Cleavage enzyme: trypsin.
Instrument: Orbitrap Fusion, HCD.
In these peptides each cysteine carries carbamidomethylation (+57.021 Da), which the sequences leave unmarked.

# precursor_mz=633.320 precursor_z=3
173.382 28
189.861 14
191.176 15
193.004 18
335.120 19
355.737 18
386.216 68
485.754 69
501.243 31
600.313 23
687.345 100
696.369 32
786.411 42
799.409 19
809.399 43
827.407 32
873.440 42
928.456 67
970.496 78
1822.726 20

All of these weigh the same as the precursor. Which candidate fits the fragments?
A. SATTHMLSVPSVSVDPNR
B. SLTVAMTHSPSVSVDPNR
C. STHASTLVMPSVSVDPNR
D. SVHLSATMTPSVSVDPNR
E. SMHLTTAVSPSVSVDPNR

D. Matched fragment ions of the b and y series: 9 for A, 9 for B, 9 for C, 11 for D and 9 for E.

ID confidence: firm
Annotated peaks:
m/z 687.35: y6
m/z 970.50: y9
m/z 485.75: y9 2+
m/z 386.22: y3
m/z 928.46: b9
m/z 809.40: b8-H2O
m/z 873.44: y8
m/z 786.41: y7
m/z 696.37: b7
m/z 827.41: b8
m/z 501.24: y4
m/z 600.31: y5